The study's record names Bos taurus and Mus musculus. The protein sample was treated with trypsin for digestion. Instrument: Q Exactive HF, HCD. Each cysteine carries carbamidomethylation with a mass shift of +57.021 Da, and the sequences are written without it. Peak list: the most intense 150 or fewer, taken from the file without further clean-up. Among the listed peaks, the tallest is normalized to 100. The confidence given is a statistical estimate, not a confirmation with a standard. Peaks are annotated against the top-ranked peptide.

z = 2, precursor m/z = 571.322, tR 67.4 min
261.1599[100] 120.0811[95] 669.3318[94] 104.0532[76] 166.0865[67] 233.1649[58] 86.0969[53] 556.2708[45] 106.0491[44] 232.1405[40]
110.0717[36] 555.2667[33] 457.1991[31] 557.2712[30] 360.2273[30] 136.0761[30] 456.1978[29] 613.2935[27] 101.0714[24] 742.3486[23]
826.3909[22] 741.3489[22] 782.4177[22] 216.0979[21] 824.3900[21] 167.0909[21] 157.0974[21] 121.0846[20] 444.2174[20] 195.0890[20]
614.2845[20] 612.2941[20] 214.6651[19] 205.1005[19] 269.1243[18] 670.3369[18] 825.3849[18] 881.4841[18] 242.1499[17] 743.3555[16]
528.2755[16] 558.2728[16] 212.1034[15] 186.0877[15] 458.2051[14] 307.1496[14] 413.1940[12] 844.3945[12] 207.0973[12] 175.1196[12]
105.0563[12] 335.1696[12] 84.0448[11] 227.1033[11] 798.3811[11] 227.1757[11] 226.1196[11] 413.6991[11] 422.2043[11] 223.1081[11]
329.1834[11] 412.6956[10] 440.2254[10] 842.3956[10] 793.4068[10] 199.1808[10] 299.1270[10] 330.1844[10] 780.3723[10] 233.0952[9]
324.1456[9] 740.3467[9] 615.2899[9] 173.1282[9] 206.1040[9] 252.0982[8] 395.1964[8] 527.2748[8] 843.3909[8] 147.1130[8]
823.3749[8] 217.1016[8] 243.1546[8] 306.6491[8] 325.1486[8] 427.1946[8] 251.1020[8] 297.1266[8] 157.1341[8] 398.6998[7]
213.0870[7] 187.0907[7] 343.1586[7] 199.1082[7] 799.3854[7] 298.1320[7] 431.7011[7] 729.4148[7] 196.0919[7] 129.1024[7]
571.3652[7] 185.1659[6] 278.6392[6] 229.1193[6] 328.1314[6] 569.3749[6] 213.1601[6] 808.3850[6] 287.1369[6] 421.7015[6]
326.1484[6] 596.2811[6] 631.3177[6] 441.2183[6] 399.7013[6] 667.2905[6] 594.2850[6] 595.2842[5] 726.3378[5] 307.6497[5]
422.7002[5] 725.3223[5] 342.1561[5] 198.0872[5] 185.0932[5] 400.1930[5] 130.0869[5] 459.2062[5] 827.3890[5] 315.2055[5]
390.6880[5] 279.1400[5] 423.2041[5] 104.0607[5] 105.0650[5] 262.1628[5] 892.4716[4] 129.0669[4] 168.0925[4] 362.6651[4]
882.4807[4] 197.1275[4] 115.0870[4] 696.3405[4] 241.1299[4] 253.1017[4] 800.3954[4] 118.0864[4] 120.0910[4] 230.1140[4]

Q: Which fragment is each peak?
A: y1 +R = 175.1196, y2 +G = 232.1405, y4 +PD = 444.2174, y6 +PQ = 669.3318, y6^2 = 335.1696, y7 +L = 782.4177, y8 +V = 881.4841, b2 +FL = 261.1599, b3 +V = 360.2273, y4-NH3 = 427.1946, a2 = 233.1649, immonium Q-NH3 = 84.0448, immonium L/I = 86.0969, immonium Q = 101.0714, immonium F = 120.0811, immonium F iso1 = 121.0846, b2 iso1 = 262.1628, y6 iso1 = 670.3369, y8 iso1 = 882.4807

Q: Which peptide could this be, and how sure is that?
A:
1. FLVLPQPDGR | firm

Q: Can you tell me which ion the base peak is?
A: Peak m/z 261.1599 -> b2: the first 2 residues (FL), charge 1+.

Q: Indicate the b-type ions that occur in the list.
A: b2 and b3.

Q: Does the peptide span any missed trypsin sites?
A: Missed sites: 0.